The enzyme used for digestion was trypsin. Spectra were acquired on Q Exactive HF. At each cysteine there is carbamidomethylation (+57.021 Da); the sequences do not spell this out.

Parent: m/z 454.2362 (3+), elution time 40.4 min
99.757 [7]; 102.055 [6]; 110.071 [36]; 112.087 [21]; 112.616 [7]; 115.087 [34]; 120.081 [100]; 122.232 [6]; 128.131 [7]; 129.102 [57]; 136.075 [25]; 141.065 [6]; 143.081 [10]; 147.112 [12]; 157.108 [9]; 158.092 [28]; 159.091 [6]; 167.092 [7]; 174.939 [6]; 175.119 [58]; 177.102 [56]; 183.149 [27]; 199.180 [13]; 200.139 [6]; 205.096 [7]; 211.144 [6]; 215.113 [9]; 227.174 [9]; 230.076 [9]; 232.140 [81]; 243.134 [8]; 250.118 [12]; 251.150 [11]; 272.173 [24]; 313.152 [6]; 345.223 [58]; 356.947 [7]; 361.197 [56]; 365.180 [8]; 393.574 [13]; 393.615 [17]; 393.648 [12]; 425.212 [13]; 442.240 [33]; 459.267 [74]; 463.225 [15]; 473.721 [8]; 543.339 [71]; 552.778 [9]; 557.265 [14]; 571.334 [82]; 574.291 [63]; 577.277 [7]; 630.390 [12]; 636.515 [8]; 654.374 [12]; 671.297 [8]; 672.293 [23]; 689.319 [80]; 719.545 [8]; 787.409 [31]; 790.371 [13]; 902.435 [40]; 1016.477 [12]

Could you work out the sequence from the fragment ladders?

A precursor at m/z 454.2362 with charge 3+ means a neutral mass of 1359.687 Da.

We read the y series from the C-terminus, starting from water plus a proton (19.018):
y1 175.119: +156.101 = R
y2 232.140: +57.021 = G
y3 345.223: +113.083 = L/I
y4 459.267: +114.044 = N
y5 574.291: +115.024 = D
y6 689.319: +115.028 = D
y7 790.371: +101.052 = T
Final y -> MH+: 570.32 = a gap, left open

From the N-terminus, the b series, with one proton (1.007) as its origin:
b2 205.096: +204.089 = maybe F + G; order not shown
b3 361.197: +156.101 = R
b5 571.334: +210.137 = maybe L/I + P; order not shown
b7 787.409: +216.075 = maybe D + T, or E + S; order not shown
b8 902.435: +115.026 = D
b9 1016.477: +114.042 = N
Gap between the last b ion and the whole peptide (MH+, less water): 326.21 = a gap, left open

Reading, N- to C-terminus: <gap 204.089>R<gap 210.137>TDDNLGR (unresolved stretches are given as masses). Read L as L or I.

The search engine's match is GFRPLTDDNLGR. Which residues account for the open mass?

The gap of 204.089 is GF, calculated 204.090.
The gap of 210.137 is PL, calculated 210.137.
Whole peptide: calculated 1359.690 Da, measured 1359.687.

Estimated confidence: near certain
Peak labels: R-NH3 immonium at 112.087 | F immonium at 120.081 | y1-H2O at 157.108 | y1-NH3 at 158.092 | y1 at 175.119 | a2 at 177.102 | internal PL-CO at 183.149 | b2 at 205.096 | internal PL at 211.144 | y2-NH3 at 215.113 | internal DN at 230.076 | y2 at 232.140 | y3 at 345.223 | b3 at 361.197 | y4-NH3 at 442.240 | y4 at 459.267 | a5 at 543.339 | y5-NH3 at 557.265 | b5 at 571.334 | y5 at 574.291 | b6-H2O at 654.374 | y6-NH3 at 672.293 | y6 at 689.319 | b7 at 787.409 | y7 at 790.371 | b8 at 902.435 | b9 at 1016.477